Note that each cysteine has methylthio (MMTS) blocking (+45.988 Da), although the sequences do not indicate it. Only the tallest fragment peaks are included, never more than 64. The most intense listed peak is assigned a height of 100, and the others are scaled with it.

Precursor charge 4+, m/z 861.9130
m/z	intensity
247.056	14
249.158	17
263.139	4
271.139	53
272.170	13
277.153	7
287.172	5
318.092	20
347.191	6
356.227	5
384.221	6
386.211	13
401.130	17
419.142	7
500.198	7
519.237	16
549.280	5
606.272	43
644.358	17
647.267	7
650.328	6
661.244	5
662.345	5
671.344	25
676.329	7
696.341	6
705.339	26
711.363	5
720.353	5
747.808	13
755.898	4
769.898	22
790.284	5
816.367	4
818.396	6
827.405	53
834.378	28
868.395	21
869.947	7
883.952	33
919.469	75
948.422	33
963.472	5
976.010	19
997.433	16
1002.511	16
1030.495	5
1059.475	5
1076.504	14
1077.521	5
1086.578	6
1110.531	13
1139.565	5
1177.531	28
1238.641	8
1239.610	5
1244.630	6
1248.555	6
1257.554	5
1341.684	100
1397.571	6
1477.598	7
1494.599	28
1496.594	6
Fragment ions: b17++ 919.469; b15++ 827.405; y6 606.272; y9 948.422; b16++ 883.952; y8 834.378; y14 1494.599; y11 1177.531; y7 705.339; b14++ 769.898; internal PCA 318.092; b18++ 976.010; y5 519.237; b9 1002.511; internal PC 247.056; y14++ 747.808; b11 1238.641; y14-NH3 1477.598; internal PCAT 419.142; y12 1248.555; y3 347.191; b15-H2O++ 818.396; y13 1397.571; internal PCATQN 661.244; b13++ 720.353; b10 1139.565; y10-NH3 1059.475; b13-H2O++ 711.363; y8-H2O 816.367; b2 263.139
Top hit: YVAGARPWTHVSNVDIALPCATQNEVSGDEAK (confidence 99%)
Chemical formula: C148H230N42O49S2 | Calculated mass: 3443.6238 Da | Protein: NADP-specific glutamate dehydrogenase 2 (GDH3, P39708) | Organism: Saccharomyces cerevisiae | Order taken from the database: Y1-V2, A3-T9, S12-N13, T22-Q23, G28-D29, E30-K32

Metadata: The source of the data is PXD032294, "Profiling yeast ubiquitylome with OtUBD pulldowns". This sample is of Saccharomyces cerevisiae origin. Yeast grown in YPD to mid-log phase and lysed by cryogrinding with NEM. Lysate was native or urea-denatured, then pulled down with OtUBD or control resin and eluted with glycine pH 2.5. Proteins were MMTS-alkylated, trypsin-digested and analysed by LC-MS/MS on a Q Exactive. Sample conditions: material: whole cell lysate, affinity pulldown eluate; medium: YPD; time: mid-exponential phase. The protein sample was treated with trypsin for digestion. Tandem mass spectra were obtained on Q Exactive.